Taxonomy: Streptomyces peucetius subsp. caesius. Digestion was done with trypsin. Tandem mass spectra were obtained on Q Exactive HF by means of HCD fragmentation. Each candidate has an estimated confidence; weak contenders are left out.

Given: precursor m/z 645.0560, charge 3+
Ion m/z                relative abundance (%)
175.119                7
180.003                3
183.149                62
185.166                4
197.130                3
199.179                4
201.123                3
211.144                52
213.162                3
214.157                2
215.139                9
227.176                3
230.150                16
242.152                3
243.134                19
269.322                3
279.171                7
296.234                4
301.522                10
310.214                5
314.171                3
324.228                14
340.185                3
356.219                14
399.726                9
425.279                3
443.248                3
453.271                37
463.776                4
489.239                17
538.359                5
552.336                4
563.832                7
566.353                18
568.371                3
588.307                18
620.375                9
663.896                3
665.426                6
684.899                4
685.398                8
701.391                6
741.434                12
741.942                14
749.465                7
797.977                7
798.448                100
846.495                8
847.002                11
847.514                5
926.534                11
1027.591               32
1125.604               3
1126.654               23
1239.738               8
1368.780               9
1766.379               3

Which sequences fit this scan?
AGIPLIEIVTKPIVGAGER [0.99]

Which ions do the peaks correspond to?
y1 175.119
int. IP-CO 183.149
int. LI-CO 199.179
int. VT 201.123
int. IP 211.144
a3 214.157
int. IE-CO 215.139
int. LI 227.176
int. TK 230.150
b3 242.152
int. IE 243.134
int. PIV 310.214
int. IPL 324.228
int. LIE 356.219
y8++ 399.726
int. EIVT 443.248
int. PLIE 453.271
y9++ 463.776
y5 489.239
y11++ 563.832
int. PLIEI 566.353
y6 588.307
y12++ 620.375
int. PLIEIV 665.426
y13++ 684.899
y7 701.391
y14++ 741.434
y14++ 13C 741.942
y15++ 797.977
y8 798.448
y16++ 846.495
y16++ 13C 847.002
y9 926.534
y10 1027.591
y11 1126.654
y12 1239.738
y13 1368.780

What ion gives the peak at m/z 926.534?
m/z 926.534 is assigned as y9, that is, the last 9 residues (KPIVGAGER), charge 1+.

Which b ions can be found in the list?
b3.

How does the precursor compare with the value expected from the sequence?
m/z (calc) = 645.0542; error = +2.8 ppm.